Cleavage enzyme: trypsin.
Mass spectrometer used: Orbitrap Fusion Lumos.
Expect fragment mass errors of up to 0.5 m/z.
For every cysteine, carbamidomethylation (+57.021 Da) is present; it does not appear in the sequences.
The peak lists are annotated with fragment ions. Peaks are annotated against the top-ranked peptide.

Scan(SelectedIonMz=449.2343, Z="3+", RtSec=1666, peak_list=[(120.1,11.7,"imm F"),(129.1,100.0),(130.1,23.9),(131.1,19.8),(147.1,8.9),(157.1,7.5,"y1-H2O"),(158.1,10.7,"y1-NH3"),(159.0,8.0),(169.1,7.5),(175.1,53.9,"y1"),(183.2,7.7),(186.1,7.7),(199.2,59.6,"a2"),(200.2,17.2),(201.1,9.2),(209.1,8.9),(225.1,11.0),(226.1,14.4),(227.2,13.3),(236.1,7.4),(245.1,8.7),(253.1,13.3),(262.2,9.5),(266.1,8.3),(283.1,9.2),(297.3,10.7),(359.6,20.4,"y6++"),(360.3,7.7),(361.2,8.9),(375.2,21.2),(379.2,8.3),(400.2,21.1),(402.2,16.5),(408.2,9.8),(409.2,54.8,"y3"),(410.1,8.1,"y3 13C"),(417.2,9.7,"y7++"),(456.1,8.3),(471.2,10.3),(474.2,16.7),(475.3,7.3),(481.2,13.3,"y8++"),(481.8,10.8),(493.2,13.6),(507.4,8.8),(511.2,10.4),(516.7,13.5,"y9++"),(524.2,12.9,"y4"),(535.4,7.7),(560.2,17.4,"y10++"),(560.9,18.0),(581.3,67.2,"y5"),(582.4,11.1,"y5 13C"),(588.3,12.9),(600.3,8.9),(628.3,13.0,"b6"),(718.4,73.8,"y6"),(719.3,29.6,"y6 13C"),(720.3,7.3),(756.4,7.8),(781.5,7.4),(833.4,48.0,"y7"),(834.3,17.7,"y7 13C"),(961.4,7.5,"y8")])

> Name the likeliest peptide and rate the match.
IISAKDHGDSFR (0.99)